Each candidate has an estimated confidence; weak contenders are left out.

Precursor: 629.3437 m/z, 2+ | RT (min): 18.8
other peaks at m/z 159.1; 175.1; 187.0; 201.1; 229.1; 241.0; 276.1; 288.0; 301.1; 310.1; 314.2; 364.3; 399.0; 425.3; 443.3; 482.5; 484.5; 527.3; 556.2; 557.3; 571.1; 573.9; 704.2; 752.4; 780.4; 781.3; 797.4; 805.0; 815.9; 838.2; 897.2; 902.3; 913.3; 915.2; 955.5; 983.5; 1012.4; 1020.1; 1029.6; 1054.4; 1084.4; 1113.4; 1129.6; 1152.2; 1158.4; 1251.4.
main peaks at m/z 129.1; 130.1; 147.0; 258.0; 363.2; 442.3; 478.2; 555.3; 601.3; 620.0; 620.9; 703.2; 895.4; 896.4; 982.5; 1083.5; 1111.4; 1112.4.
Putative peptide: VSVRIPQDSEK - 99%
PTMs: none | Formula: C53H92N16O19 | Monoisotopic mass: 1256.6725 Da | Share of listed intensity explained: 60% | Bonds covered: 8 of 10 | Order not fixed by the main ion series: V3-R4, P6-Q7
Assignments:
129.1	y1-H2O
895.4	b8
147.0	y1
363.2	y3
620.0	prec-H2O++
1111.4	b10
1112.4	b10 iso1
896.4	b8 iso1
258.0	a3
442.3	b4
703.2	y6
555.3	b5
982.5	b9
478.2	y4
780.4	b7
276.1	y2
527.3	a5 or y9-H2O++
187.0	b2
159.1	a2
983.5	b9 iso1
443.3	b4 iso1
364.3	y3 iso1
425.3	b4-NH3
1158.4	y10
955.5	y8-NH3
1054.4	y9-NH3

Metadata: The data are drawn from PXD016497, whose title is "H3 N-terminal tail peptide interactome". In terms of species, the sample is from Xenopus laevis. Conditions of this sample: material: egg extract; extract: biotinylated H3.3 N-terminal tail peptide pull-down, streptavidin beads. Proteolytic enzyme: trypsin. Recorded with HCD fragmentation (instrument: Orbitrap Fusion). Fragment masses are of low resolution, good to about 0.5 m/z.